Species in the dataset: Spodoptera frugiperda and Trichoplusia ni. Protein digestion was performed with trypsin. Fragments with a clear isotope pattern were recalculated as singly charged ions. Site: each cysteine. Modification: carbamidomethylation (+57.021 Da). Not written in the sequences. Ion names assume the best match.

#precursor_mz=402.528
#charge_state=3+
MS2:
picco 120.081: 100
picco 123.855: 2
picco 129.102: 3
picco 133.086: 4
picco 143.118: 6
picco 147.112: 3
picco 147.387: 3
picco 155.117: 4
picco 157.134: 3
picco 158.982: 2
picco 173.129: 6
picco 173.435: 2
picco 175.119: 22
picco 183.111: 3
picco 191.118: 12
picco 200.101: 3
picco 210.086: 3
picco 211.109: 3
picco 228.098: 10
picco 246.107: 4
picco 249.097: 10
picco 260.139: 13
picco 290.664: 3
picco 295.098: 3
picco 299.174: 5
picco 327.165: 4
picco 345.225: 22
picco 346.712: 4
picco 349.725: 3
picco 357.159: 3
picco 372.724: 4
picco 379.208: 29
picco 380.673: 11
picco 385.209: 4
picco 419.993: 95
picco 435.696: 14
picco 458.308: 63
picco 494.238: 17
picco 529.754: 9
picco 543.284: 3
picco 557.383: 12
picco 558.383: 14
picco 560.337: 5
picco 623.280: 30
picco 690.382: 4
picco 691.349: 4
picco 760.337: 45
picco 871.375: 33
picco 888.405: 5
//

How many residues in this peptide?
It has 10 residues.

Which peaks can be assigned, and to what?
175.119 -> y1 +R | 379.208 -> y3 +FG | 494.238 -> y4 +D | 623.280 -> y5 +E | 760.337 -> y6 +H | 380.673 -> y6(2+) | 888.405 -> y7 +Q | 529.754 -> y9(2+) +AV | 871.375 -> y7-NH3 | 435.696 -> y7-H2O(2+) | 191.118 -> a2 | 299.174 -> int AVQ | 120.081 -> F immonium

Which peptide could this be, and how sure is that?
FAVQHEDFGR - near certain, 99%

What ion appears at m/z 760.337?
The peak at m/z 760.337 comes from y6, that is, the last 6 residues (HEDFGR), charge 1+.

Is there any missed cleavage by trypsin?
Missed cleavages: none.